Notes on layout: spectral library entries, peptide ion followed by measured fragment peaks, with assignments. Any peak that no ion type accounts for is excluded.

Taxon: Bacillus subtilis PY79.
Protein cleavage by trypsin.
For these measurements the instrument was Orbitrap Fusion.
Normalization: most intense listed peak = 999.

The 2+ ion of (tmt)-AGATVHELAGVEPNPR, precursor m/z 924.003
110.07 264 H immonium
175.12 164 y1
230.17 999 whole tag
255.14 323 y2-NH3
272.17 191 y2
273.21 173 a1
301.21 151 b1
358.23 195 b2
401.27 180 a3
429.27 288 b3
466.24 146 y4-NH3
483.27 803 y4
504.79 134 b8++
530.31 387 b4
568.82 166 b10++
601.39 113 a5
629.38 427 b5
766.44 193 b6
768.40 204 y7
839.44 144 y8
895.48 438 b7
952.52 381 y9
1008.57 142 b8
1079.60 142 b9
1081.56 267 y10
1218.62 682 y11
Est. probability: 99%

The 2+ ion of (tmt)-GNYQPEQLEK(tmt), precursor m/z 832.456
136.08 117 Y immonium
230.17 999 whole tag
287.19 110 b1
355.16 94 internal-QPE
373.24 61 a2
376.28 408 y1
401.24 207 b2
505.32 138 y2
536.31 282 a3
564.30 273 b3
618.40 77 y3
664.37 291 a4
692.36 377 b4
918.46 55 b6
972.56 281 y6
1046.52 59 b7
Est. probability: 99%

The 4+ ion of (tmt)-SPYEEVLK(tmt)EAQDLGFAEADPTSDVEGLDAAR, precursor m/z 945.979
120.08 152 F immonium
175.12 77 y1
201.09 50 internal-EA
213.09 52 internal-DP
230.17 163 whole tag
317.20 115 y3
401.17 64 internal-DPTS
577.32 43 b3
602.33 160 y6
706.36 64 b4
731.37 162 y7
830.44 178 y8
835.40 172 b5
934.47 106 b6
1032.50 161 y10
1047.56 52 b7
1133.54 118 y11
1212.59 56 y12-H2O
1230.60 440 y12
1345.62 47 y13
1404.82 250 b8
1505.86 57 a9
1533.86 231 b9
1604.89 145 b10
1732.95 152 b11
1830.97 49 b12-NH3
1847.98 999 b12
1961.07 226 b13
2000.08 62 b14-H2O
2018.09 681 b14
2137.16 133 a15
2165.15 159 b15
2236.19 92 b16
2551.29 130 b19
Est. probability: 99%

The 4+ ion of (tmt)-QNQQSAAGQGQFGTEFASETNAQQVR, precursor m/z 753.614
101.07 166 Q immonium
120.08 463 F immonium
175.12 328 y1
186.09 251 internal-GQ
230.17 574 whole tag
358.23 274 b1
402.25 139 y3
472.27 495 b2
530.31 237 y4
583.30 146 b3-NH3
600.33 967 b3
711.37 151 b4-NH3
715.39 435 y6
728.39 584 b4
787.43 144 a5
797.41 999 b5-H2O
815.42 554 b5
816.43 712 y7
858.46 155 a6
868.45 376 b6-H2O
886.46 575 b6
945.48 266 y8
957.50 456 b7
1014.51 202 b8
1032.51 781 y9
1103.55 427 y10
1250.62 302 y11
Est. probability: 99%

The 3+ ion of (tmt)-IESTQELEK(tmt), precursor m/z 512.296
101.07 84 Q immonium
102.06 134 E immonium
230.17 386 whole tag
315.26 93 a1
343.25 272 b1
376.28 824 y1
444.30 61 a2
472.30 442 b2
487.31 260 y2-H2O
505.32 999 y2
531.34 70 a3
541.32 262 b3-H2O
559.33 386 b3
618.40 453 y3
632.38 163 a4
642.37 376 b4-H2O
660.38 345 b4
729.44 87 y4-H2O
747.45 230 y4
760.44 148 a5
770.43 101 b5-H2O
788.44 407 b5
889.48 130 a6
917.48 412 b6
Est. probability: 99%

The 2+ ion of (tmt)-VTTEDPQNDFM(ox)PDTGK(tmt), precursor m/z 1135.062
226.12 60 internal-PQ
230.17 761 whole tag
301.24 292 a1
329.24 298 b1
376.28 105 y1
430.29 165 b2
433.30 237 y2
455.19 89 internal-DPQN
503.34 43 a3
531.34 89 b3
534.35 466 y3
632.38 73 a4
660.38 174 b4
746.43 495 y5
757.39 43 b5-H2O
775.41 999 b5
829.46 169 y6-CH4SO
976.53 141 y7-CH4SO
1091.56 62 y8-CH4SO
1229.59 123 b9
1430.71 108 y11-CH4SO
Est. probability: 90%